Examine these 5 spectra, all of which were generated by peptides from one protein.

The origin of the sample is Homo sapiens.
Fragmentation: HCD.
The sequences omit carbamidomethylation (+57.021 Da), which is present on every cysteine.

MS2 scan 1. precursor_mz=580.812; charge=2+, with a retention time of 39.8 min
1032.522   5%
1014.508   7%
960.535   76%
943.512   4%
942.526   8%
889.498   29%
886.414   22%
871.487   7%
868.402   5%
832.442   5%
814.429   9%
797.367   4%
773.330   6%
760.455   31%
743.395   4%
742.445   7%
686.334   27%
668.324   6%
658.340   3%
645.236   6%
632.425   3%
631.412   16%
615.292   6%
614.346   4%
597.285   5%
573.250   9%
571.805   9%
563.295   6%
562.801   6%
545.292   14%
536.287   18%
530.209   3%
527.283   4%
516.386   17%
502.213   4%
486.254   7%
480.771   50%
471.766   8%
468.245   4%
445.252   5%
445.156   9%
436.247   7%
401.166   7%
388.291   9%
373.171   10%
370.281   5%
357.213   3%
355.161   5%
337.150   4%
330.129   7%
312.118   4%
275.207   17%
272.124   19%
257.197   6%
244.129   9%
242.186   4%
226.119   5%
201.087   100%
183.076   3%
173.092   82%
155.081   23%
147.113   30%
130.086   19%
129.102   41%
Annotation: y1 147.11; y2 275.21; y3 388.29; y4 516.39; y5 631.41; y6 760.46; y7 889.50; y7^2 445.25; y8 960.54; y8^2 480.77; y9^2 545.29; b2 201.09; b3 272.12; b4 401.17; b5 530.21; b6 645.24; b7 773.33; b8 886.41; b9 1014.51; y1-18 129.10; y1-17 130.09; y2-18 257.20; y3-18 370.28; y6-18 742.45; y7-18 871.49; y7-18^2 436.25; y8-18 942.53; y8-17 943.51; y8-18^2 471.77; y9-18^2 536.29; b2-18 183.08; b8-18 868.40; a2 173.09; a3 244.13; a4 373.17; a5 502.21; prec-18^2 571.81; int(KI) 242.19; int(EAE-18) 312.12; int(EAE) 330.13; int(DKI) 357.21; int(AEED) 445.16; int(EDKI) 486.25
Ranking:
#1 AEAEEDKIKK | 0.99

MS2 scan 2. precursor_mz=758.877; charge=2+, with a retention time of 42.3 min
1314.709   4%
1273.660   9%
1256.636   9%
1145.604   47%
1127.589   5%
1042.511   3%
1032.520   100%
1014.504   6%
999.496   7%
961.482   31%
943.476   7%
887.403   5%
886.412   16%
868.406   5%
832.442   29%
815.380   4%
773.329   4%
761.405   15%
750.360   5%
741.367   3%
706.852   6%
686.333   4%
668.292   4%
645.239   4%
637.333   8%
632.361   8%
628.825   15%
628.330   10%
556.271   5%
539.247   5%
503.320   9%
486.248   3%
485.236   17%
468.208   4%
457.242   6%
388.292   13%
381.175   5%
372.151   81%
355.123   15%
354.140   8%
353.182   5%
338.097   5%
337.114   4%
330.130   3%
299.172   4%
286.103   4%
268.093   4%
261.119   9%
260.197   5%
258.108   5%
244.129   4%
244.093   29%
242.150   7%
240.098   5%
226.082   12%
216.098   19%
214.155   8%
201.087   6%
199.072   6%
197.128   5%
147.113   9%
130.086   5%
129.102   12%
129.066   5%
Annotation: y1 147.11; y2 260.20; y3 388.29; y4 503.32; y5 632.36; y6 761.41; y7 832.44; y8 961.48; y9 1032.52; y10 1145.60; y11 1273.66; y11^2 637.33; b2 244.09; b3 372.15; b4 485.24; b5 556.27; y1-18 129.10; y1-17 130.09; y8-18 943.48; y9-18 1014.50; y10-18 1127.59; y11-17 1256.64; y11-18^2 628.33; y11-17^2 628.83; b2-18 226.08; b3-18 354.14; b3-17 355.12; b4-17 468.21; b5-17 539.25; b6-17 668.29; a2 216.10; a4 457.24; prec-17^2 750.36; int(AE) 201.09; int(QI-28) 214.16; int(EQ-18) 240.10; int(QI) 242.15; int(DK) 244.13; int(EQ) 258.11; int(EAE) 330.13
Ranking:
#1 NEQIAEAEEDKIK | 0.99

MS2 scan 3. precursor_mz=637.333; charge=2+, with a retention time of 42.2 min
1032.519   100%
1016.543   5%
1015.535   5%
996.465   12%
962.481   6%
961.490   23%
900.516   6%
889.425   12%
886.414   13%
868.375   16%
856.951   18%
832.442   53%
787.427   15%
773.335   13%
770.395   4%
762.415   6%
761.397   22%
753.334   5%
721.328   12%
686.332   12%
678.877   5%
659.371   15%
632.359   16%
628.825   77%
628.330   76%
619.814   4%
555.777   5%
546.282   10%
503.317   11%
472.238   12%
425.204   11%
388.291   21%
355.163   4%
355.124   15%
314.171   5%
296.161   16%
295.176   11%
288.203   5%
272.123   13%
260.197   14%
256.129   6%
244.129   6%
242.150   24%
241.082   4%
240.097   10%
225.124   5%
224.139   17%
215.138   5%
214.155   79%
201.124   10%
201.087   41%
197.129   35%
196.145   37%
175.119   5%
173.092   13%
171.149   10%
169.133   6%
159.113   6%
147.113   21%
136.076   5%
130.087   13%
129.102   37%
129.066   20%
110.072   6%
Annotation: y1 147.11; y2 260.20; y3 388.29; y4 503.32; y5 632.36; y6 761.40; y7 832.44; y8 961.49; y9 1032.52; b2 242.15; y1-18 129.10; y1-17 130.09; y8-18^2 472.24; b2-18 224.14; b2-17 225.12; b3-18 295.18; b3-17 296.16; b4-17 425.20; b7-18 753.33; b8-18 868.38; b9-18 996.47; b10-17^2 555.78; a2 214.16; prec-18^2 628.33; prec-17^2 628.83; int(AE-28) 173.09; int(AE) 201.09; int(DK) 244.13; int(AEA) 272.12; int(IAE) 314.17
Ranking:
#1 QIAEAEEDKIK | 0.99

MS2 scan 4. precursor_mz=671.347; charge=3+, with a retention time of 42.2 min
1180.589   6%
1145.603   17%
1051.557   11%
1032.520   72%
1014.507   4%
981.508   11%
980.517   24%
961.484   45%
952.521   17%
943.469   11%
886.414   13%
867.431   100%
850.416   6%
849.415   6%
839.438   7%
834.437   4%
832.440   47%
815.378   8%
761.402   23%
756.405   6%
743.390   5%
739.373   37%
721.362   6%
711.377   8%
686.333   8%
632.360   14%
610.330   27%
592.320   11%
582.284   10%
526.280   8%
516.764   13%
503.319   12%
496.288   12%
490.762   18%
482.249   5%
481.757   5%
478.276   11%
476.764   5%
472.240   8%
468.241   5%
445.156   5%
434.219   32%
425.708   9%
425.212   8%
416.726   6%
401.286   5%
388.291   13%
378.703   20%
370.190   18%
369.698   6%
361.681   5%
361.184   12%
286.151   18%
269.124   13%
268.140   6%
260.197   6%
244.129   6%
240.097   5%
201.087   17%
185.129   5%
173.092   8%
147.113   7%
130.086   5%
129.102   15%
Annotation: y1 147.11; y2 260.20; y3 388.29; y4 503.32; y5 632.36; y6 761.40; y7 832.44; y7^2 416.73; y8 961.48; y9 1032.52; y9^2 516.76; y10 1145.60; b2 286.15; b4 496.29; b5 610.33; b6 739.37; b6^2 370.19; b7 867.43; b7^2 434.22; b8 980.52; b8^2 490.76; b9 1051.56; b9^2 526.28; b10 1180.59; y1-18 129.10; y1-17 130.09; y6-18 743.39; y8-18 943.47; y8-18^2 472.24; y9-18 1014.51; b2-18 268.14; b2-17 269.12; b4-18 478.28; b5-18 592.32; b6-18 721.36; b6-18^2 361.18; b7-18 849.42; b7-18^2 425.21; b7-17^2 425.71; b8-18^2 481.76; b8-17^2 482.25; b10-17^2 582.28; a6 711.38; a7 839.44; a8 952.52; int(AE-28) 173.09; int(IA) 185.13; int(AE) 201.09; int(DK) 244.13; int(AEED) 445.16; b7-18 iso1 850.42
Ranking:
#1 ERPLNEQIAEAEEDKIK | 0.99

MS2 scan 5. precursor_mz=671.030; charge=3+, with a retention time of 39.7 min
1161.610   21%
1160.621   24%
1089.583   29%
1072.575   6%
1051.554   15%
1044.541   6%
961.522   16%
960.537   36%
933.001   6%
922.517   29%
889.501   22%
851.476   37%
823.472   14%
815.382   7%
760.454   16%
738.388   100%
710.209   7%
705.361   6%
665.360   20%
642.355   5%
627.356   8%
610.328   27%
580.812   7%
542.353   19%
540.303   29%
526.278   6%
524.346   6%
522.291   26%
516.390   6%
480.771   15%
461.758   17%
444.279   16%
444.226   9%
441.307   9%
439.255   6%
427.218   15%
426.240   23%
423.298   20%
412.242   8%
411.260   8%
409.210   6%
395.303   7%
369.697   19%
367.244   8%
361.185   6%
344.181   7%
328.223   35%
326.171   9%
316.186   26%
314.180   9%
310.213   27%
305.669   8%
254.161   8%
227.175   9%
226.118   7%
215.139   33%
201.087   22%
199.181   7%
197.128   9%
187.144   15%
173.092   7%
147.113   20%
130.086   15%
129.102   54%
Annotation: y1 147.11; y4 516.39; y6 760.45; y7 889.50; y8 960.54; y8^2 480.77; y9 1089.58; y10 1160.62; y10^2 580.81; b2 254.16; b3 367.24; b5 610.33; b5^2 305.67; b6 738.39; b6^2 369.70; b7 851.48; b7^2 426.24; b8 922.52; b8^2 461.76; b9 1051.55; b9^2 526.28; b16^2 933.00; y1-18 129.10; y1-17 130.09; b6-17^2 361.19; prec-17^3 665.36; int(AE-28) 173.09; int(AE) 201.09
Ranking:
#1 RPLNEQIAEAEEDKIKK | 0.99

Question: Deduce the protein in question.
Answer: Secretogranin-3 (SCG3, Q8WXD2).

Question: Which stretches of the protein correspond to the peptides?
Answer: ERPLNEQIAEAEEDKIK (39-55), RPLNEQIAEAEEDKIKK (40-56), NEQIAEAEEDKIK (43-55), QIAEAEEDKIK (45-55), AEAEEDKIKK (47-56).

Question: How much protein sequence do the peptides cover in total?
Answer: Coverage: 18 of 468 residues, 4%.